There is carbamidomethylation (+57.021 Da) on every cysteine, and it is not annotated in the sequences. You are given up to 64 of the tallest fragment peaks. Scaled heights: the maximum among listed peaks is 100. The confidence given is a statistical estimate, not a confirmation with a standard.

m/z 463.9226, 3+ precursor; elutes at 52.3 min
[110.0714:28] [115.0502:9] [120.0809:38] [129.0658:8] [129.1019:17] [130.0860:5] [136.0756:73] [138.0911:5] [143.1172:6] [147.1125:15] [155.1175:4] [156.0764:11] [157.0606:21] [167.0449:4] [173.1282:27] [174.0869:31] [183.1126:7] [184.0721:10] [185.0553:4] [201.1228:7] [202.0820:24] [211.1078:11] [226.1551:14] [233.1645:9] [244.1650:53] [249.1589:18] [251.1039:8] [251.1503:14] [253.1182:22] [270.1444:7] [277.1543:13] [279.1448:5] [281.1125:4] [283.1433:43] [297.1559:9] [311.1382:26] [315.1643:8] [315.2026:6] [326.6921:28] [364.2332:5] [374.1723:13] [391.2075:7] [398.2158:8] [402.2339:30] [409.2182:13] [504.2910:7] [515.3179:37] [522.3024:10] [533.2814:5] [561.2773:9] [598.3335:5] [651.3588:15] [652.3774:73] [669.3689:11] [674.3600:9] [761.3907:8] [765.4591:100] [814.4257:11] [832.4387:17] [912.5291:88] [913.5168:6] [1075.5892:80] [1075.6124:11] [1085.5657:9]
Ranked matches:
- NSIYFLHLSAPK, high
Modifications: none
Chemical formula: C66H100N16O17
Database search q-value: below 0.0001
Protein: EDC4-like protein pdc1 beta-propeller domain-containing protein (SMACR_04128, A0A8S8ZG54)
Protein positions: 910-921
Organism: Sordaria macrospora
Stretches of unproven order: N1-S2
Ions assigned: y1 147.1125, y2 244.1650, y3 315.2026, y4 402.2339, y5 515.3179, y6 652.3774, y6²⁺ 326.6921, y7 765.4591, y8 912.5291, y9 1075.5892, b2 202.0820, b3 315.1643, y1-H2O 129.1019, y1-NH3 130.0860, y2-H2O 226.1551, y5-H2O²⁺ 249.1589, b2-H2O 184.0721, b2-NH3 185.0553, b3-H2O 297.1559, a2 174.0869, int SI-CO 173.1282, int SI-H2O 183.1126, int SI 201.1228, int LH 251.1503, int IY 277.1543, int YF-CO 283.1433, int YF 311.1382, int LHL 364.2332, int FLH 398.2158, int HLSA 409.2182, int YFLH 561.2773, imm(H) 110.0714, imm(F) 120.0809, imm(Y) 136.0756

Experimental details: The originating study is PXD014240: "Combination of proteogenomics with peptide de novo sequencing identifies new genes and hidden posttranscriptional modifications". Taxonomy: Sordaria macrospora. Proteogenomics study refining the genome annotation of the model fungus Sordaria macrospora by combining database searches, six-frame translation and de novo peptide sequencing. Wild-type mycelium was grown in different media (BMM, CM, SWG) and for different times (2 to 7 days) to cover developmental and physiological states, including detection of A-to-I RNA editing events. Conditions of this sample: strain: R19027 (wild type); genotype: wild type; genome: PRJNA391581; material: mycelium; time: 7 days; medium: BMM liquid medium; method: trypsin digestion, pH 8. The digest was prepared with trypsin.